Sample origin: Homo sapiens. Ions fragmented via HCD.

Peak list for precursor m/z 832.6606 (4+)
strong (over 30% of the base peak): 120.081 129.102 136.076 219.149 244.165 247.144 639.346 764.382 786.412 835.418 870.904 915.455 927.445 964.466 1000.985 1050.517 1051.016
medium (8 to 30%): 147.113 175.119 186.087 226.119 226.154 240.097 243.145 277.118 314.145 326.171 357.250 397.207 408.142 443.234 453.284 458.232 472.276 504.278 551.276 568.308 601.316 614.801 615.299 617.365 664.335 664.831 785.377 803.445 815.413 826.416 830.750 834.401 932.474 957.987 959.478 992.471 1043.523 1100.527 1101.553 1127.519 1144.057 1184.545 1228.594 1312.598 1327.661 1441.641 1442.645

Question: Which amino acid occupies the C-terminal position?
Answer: K (lysine).

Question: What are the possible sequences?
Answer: KNPLDAFEQGQVFLGNKEQGYEAYEDLPK (confidence 99%)

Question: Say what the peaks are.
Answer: 1000.985 = y17²⁺ | 244.165 = y2 | 120.081 = imm F | 870.904 = y15²⁺ | 129.102 = y1-H2O | 1051.016 = y18²⁺ iso1 | 835.418 = y7 | 927.445 = y16²⁺ | 786.412 = b7 | 136.076 = imm Y | 219.149 = internal-VF-CO | 915.455 = b8 | 764.382 = y6 | 1050.517 = y18²⁺ | 639.346 = b6 | 247.144 = internal-VF | 964.466 = y8 | 1184.545 = y10 | 357.250 = y3 | 1228.594 = b11 | 568.308 = b5 | 615.299 = b11²⁺ iso1 | 601.316 = y5 | 1043.523 = b9 | 186.087 = internal-QG | 614.801 = b11²⁺ | 472.276 = y4 | 243.145 = b2 | 664.831 = b12²⁺ iso1 | 1327.661 = b12 | 226.119 = b2-NH3 | 326.171 = internal-PLD | 992.471 = y17-NH3²⁺ | 1127.519 = y9 | 1100.527 = b10 | 1442.645 = y12 iso1 | 1312.598 = y11 | 458.232 = b8²⁺ | 664.335 = b12²⁺ | 1441.641 = y12 | 453.284 = b4 | 314.145 = internal-QGQ | 785.377 = y13²⁺ | 226.154 = y2-H2O | 551.276 = b5-NH3 | 408.142 = internal-YED | 147.113 = y1 | 277.118 = internal-FE | 397.207 = internal-PLDA

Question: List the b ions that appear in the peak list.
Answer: b2, b4, b5, b6, b7, b8, b9, b10, b11 and b12.

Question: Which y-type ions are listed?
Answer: y1, y2, y3, y4, y5, y6, y7, y8, y9, y10, y11, y12, y13, y15, y16, y17 and y18.